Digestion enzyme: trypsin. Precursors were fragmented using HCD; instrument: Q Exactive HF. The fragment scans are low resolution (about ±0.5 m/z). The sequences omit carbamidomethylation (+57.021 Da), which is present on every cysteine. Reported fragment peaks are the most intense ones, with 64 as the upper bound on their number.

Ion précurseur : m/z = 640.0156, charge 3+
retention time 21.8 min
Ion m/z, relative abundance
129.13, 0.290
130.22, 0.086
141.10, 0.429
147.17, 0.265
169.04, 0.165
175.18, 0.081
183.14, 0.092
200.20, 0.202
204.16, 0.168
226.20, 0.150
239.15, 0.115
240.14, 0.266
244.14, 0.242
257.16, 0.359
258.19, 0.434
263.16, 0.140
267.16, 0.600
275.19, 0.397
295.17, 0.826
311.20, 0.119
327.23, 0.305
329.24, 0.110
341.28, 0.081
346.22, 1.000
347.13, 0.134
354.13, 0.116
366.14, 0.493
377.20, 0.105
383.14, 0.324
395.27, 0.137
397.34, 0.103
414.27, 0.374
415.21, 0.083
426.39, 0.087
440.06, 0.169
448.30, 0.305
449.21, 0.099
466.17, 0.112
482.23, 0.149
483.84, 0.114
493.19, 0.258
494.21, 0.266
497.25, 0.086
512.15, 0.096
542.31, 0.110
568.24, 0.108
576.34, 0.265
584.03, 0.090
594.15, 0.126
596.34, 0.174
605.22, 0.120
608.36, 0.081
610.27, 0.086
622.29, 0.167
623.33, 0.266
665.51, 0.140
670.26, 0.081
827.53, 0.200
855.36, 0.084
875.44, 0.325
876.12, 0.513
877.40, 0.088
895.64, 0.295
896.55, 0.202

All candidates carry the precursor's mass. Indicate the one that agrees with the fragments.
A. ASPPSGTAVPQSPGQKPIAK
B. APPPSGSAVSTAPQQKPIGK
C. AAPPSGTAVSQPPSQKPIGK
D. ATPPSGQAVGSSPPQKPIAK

APPPSGSAVSTAPQQKPIGK, option B. Matched b and y ions per candidate: 3 for A, 12 for B, 7 for C and 3 for D.

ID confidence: secure
Fragment ions: 129.13 is y1-H2O, 141.10 is a2, 147.17 is y1, 169.04 is b2, 204.16 is y2, 414.27 is y4, 415.21 is y4 M+1, 426.39 is b10++, 448.30 is y8++, 542.31 is y5, 576.34 is b7-H2O, 594.15 is b7, 665.51 is b8, 875.44 is y18++, 895.64 is y8, 896.55 is y8 M+1